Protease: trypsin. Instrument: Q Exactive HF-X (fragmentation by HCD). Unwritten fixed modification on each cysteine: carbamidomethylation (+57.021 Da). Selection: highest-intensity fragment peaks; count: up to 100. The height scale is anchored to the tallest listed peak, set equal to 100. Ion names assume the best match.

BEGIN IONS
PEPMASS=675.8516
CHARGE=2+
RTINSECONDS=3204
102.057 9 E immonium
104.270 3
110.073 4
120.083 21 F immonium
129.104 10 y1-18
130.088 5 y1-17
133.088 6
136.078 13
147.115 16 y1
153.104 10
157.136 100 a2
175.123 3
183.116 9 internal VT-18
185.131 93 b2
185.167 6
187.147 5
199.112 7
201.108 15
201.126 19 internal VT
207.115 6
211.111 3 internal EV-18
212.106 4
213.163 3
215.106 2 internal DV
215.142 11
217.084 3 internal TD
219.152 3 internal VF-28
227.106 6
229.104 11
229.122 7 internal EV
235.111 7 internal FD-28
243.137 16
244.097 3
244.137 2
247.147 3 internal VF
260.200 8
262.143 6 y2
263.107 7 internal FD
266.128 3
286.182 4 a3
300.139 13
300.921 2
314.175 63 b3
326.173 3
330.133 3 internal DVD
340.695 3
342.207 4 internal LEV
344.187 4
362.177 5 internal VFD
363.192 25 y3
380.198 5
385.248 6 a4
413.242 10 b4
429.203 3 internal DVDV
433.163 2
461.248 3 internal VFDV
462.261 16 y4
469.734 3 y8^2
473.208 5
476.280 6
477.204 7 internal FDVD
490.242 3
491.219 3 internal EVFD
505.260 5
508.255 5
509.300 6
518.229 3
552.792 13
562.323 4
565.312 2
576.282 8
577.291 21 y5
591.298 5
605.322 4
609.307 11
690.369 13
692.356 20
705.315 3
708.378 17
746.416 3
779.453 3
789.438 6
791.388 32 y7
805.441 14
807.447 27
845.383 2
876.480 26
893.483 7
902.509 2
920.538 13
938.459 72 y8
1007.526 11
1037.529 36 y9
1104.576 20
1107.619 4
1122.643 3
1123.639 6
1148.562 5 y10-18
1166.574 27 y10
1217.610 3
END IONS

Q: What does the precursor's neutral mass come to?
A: It comes to 1349.689 Da, via (m/z − 1.00728) × 2.

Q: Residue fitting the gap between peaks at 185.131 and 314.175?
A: Peak-to-peak difference 129.044; matches glutamate (E), residue mass 129.043.

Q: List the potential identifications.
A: ALEVFDVDVTDK
Assignment confidence: secure, 99%
Close rivals: -
Likely co-fragmented peptide: EIHQTVVLPMALSESEIK (3+, m/z 675.38): 243.137 is b2, 260.200 is y2, 380.198 is b3, 476.280 is y4, 508.255 is b4, 605.322 is y5, 609.307 is b5, 692.356 is y6, 708.378 is b6, 805.441 is y7, 807.447 is b7, 876.480 is y8, 920.538 is b8, 1007.526 is y9, 1104.576 is y10